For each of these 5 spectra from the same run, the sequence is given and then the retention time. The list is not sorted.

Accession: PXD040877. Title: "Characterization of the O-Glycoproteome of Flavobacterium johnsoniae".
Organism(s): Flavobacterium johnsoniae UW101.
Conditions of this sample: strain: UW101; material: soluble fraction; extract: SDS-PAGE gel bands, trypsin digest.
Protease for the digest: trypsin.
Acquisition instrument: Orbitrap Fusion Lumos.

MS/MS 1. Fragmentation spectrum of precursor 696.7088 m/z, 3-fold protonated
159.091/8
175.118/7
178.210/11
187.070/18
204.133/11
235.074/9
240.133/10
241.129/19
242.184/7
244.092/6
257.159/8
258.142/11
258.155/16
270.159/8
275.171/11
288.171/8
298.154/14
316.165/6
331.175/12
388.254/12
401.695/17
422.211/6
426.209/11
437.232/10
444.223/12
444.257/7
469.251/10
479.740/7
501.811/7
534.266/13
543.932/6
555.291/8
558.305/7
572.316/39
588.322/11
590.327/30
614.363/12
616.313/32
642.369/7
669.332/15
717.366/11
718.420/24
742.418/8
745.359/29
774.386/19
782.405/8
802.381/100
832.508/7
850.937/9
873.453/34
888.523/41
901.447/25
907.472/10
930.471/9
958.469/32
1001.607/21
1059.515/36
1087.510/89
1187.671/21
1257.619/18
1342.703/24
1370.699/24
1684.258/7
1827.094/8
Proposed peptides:
  TRPGGFEGVGEIGLKW[Oxidation]LQK (high)
Explained peaks:
159.091 → W immonium
187.070 → int EG
241.129 → b2-NH3
242.184 → int LK
257.159 → y2-H2O
258.142 → y2-NH3
258.155 → b2
275.171 → y2
288.171 → int W[Oxidation]L-CO
316.165 → int W[Oxidation]L
331.175 → int KW[Oxidation]
388.254 → y3
401.695 → b8²⁺
444.223 → int W[Oxidation]LQ
444.257 → int LKW[Oxidation]
469.251 → b5
479.740 → b10²⁺
572.316 → y4-H2O
588.322 → a6
590.327 → y4
616.313 → b6
717.366 → a7
718.420 → y5
745.359 → b7
774.386 → a8
802.381 → b8
850.937 → b16²⁺
873.453 → a9
888.523 → y7
901.447 → b9
907.472 → b17²⁺
930.471 → a10
958.469 → b10
1001.607 → y8
1059.515 → a11
1087.510 → b11
1187.671 → y10
1257.619 → b13
1342.703 → a14
1370.699 → b14
Elution time: 32.9 minutes

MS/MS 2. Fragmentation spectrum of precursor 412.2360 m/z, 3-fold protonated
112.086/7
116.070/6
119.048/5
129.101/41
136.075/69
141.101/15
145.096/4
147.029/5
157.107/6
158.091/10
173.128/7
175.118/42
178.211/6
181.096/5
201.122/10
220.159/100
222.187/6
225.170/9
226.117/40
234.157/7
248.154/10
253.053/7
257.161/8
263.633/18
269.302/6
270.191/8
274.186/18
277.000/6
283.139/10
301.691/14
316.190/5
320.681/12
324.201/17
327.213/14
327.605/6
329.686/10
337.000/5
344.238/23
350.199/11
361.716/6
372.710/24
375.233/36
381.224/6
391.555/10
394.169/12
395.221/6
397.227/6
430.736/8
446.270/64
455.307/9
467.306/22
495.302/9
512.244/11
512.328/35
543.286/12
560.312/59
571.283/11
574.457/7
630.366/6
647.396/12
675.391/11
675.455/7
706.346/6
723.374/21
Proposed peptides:
  RIGK[Carbamidomethyl]YNATVR (high)
Explained peaks:
112.086 → R-NH3 immonium
136.075 → Y immonium
157.107 → y1-H2O
158.091 → y1-NH3
173.128 → int TV-CO
175.118 → y1
201.122 → int TV
248.154 → b4-NH3²⁺
257.161 → y2-NH3
270.191 → b2
274.186 → y2
327.213 → b3
329.686 → b5-NH3²⁺
375.233 → y3
395.221 → b6²⁺
430.736 → b7²⁺
446.270 → y4
495.302 → b4-NH3
512.328 → b4
543.286 → y5-NH3
560.312 → y5
647.396 → a5
675.391 → b5
706.346 → y6-NH3
723.374 → y6
Elution time: 19.1 minutes

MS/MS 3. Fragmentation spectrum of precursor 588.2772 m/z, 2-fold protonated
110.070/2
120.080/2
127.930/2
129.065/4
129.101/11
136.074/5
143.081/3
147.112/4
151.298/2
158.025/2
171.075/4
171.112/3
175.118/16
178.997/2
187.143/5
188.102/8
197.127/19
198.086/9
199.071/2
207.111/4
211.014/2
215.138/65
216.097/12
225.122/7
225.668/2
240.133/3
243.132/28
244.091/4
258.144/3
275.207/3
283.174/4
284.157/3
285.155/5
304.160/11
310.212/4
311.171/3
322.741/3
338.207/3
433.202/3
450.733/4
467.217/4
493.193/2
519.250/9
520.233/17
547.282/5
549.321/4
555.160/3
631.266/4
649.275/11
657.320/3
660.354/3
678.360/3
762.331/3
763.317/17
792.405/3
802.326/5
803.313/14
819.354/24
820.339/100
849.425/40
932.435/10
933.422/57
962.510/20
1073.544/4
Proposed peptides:
  EIIGNESQ[Deamidated]ER (very high)
Explained peaks:
171.112 → int IG
175.118 → y1
215.138 → a2
216.097 → int NE-CO
225.122 → b2-H2O
243.132 → b2
244.091 → int NE
285.155 → int IGN
304.160 → y2
338.207 → b3-H2O
433.202 → y3
467.217 → y8²⁺
520.233 → y4
631.266 → y5-H2O
649.275 → y5
763.317 → y6
802.326 → y7-H2O
803.313 → y7-NH3
820.339 → y7
933.422 → y8
Elution time: 22.8 minutes

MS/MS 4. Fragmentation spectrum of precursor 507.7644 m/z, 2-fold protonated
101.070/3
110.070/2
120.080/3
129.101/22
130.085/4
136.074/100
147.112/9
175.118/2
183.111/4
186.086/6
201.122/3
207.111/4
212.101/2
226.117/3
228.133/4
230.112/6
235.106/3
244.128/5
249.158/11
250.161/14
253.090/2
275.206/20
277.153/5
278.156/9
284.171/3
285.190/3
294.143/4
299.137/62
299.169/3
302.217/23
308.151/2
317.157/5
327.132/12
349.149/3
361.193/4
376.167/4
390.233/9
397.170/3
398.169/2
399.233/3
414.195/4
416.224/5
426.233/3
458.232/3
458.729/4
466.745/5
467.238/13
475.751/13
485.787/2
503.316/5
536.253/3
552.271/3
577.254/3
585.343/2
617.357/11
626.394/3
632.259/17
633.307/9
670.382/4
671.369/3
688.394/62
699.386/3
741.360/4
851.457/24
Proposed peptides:
  YYANLDKK (very high)
Explained peaks:
129.101 → y1-H2O
130.085 → y1-NH3
136.074 → Y immonium
147.112 → y1
186.086 → int AN
207.111 → int YA-CO
228.133 → int NL
235.106 → int YA
244.128 → int DK
275.206 → y2
299.137 → a2
299.169 → int ANL
327.132 → b2
349.149 → int YAN
390.233 → y3
398.169 → b3
414.195 → int ANLD
426.233 → y7²⁺
503.316 → y4
617.357 → y5
670.382 → y6-H2O
671.369 → y6-NH3
688.394 → y6
851.457 → y7
Elution time: 20.6 minutes

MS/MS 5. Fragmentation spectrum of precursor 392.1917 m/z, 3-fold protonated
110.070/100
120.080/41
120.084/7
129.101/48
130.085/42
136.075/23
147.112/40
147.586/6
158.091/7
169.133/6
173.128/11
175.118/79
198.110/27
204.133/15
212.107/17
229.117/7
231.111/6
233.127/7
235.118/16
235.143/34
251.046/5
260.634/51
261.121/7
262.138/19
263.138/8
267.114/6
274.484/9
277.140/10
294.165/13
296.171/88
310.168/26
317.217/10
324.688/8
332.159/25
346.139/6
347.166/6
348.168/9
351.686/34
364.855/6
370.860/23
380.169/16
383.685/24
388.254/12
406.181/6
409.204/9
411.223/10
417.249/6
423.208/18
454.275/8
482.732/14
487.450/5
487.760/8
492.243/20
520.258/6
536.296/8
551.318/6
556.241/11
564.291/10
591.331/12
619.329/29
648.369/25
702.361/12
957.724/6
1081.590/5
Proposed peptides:
  HREPVM[Oxidation]FDK (very high)
Explained peaks:
110.070 → H immonium
120.080 → F immonium
129.101 → y1-H2O
130.085 → y1-NH3
147.112 → y1
147.586 → b2²⁺
212.107 → b3²⁺
260.634 → b4²⁺
262.138 → y2
277.140 → b2-NH3
294.165 → b2
310.168 → b5²⁺
370.860 → parent-CH4SO³⁺
383.685 → b6²⁺
406.181 → b3-NH3
409.204 → y3
423.208 → b3
492.243 → y4-CH4SO
520.258 → b4
556.241 → y4
591.331 → a5
619.329 → b5
702.361 → b6-CH4SO
Elution time: 19.7 minutes